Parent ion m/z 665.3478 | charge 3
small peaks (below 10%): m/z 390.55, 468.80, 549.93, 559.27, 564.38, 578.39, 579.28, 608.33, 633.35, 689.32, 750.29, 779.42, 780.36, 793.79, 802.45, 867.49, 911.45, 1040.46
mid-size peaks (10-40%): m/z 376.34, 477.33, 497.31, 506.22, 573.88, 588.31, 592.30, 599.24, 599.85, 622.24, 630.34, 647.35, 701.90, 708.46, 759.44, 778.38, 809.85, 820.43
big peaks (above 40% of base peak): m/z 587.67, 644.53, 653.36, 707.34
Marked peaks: 376.34 = y1+ +K[+229.1629], 477.33 = y2+ +T, 592.30 = y3+ +D, 707.34 = y4+ +D, 820.43 = y5+ +L, 1040.46 = y7+ +GY, 564.38 = y8++ +S, 867.49 = b6+, 506.22 = b8++ +SG, 587.67 = b9++ +Y, 644.53 = b10++ +L, 701.90 = b11++ +D, 759.44 = b12++ +D, 809.85 = b13++ +T, 689.32 = y4-H2O+, 802.45 = y5-H2O+, 468.80 = b7-H2O++, 497.31 = b8-H2O++, 599.24 = y9-NH3++ or y9-H2O++, 750.29 = y12++ or b12-H2O++, 708.46 = y4+ isotope
Possible identities:
#1 [+229.1629]-HQGDLSSGYLDDTK[+229.1629], secure
Mods: a TMT 6/10/11-plex tag on the N-terminus and a TMT 6/10/11-plex tag on K14
Molecular formula: C80[13C]8H138N20[15N]2O30
Explained intensity: 67%
Species: Homo sapiens
Precursor neutral mass: 1993.022 Da
Order not shown by the fragments: H1-S6

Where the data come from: The sample was prepared from Homo sapiens. Experimental condition: run type: fraction series; strain: Jurkat; material: cells; health: T-cell acute lymphoblastic leukemia cell line; time: 4 hours; tmt channels: vehicle (DMSO) x3, ALV1 1 µM, ALV2 1 µM; fraction: 1. The digest was prepared with trypsin. The instrument in this experiment was Orbitrap Fusion Lumos; ions were fragmented by CID. Fragment m/z values are accurate only to about 0.5.